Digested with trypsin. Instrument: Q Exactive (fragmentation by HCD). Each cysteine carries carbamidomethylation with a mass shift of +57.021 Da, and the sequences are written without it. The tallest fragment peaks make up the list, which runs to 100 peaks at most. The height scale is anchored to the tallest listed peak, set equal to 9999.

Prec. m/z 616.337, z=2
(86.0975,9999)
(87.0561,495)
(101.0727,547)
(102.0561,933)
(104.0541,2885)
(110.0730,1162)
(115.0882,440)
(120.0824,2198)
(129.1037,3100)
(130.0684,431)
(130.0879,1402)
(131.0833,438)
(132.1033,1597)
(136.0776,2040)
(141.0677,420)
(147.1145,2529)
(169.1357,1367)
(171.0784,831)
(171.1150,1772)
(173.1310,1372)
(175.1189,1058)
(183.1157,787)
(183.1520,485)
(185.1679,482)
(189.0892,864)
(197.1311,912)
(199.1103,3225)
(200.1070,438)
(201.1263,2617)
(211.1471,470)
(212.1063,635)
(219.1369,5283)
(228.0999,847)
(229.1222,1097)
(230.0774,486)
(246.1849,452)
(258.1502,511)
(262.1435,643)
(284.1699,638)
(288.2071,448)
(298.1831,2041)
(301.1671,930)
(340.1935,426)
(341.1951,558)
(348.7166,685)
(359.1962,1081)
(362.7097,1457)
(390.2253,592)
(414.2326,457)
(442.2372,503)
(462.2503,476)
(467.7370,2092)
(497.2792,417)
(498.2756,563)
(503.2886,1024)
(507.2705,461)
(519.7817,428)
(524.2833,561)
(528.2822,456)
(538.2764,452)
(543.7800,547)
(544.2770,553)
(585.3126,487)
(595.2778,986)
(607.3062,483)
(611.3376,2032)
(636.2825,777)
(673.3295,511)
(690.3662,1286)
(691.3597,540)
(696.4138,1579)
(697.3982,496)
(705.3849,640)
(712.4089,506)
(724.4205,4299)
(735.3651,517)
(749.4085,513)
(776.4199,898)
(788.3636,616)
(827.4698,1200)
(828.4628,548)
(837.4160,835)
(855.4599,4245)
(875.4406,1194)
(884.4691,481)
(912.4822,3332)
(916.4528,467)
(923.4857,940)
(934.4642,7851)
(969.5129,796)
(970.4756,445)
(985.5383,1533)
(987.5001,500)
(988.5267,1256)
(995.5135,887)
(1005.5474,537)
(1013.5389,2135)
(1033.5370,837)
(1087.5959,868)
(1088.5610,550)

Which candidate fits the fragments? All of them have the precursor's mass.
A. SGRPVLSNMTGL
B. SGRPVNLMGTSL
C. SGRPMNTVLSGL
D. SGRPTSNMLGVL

Which one? B, SGRPVNLMGTSL.

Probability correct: 0.99
What each peak is:
| m/z | ion |
|---|---|
| 86.0975 | L/I immonium |
| 87.0561 | N immonium |
| 104.0541 | M immonium |
| 132.1033 | y1 |
| 201.1263 | y2-H2O |
| 219.1369 | y2 |
| 301.1671 | b3 |
| 359.1962 | y4-H2O |
| 362.7097 | b7(2+) |
| 497.2792 | b5 |
| 507.2705 | b10(2+) |
| 611.3376 | b6 |
| 724.4205 | b7 |
| 735.3651 | y7 |
| 827.4698 | a8 |
| 855.4599 | b8 |
| 912.4822 | b9 |
| 985.5383 | a10 |
| 995.5135 | b10-H2O |
| 1013.5389 | b10 |
| 1087.5959 | y10 |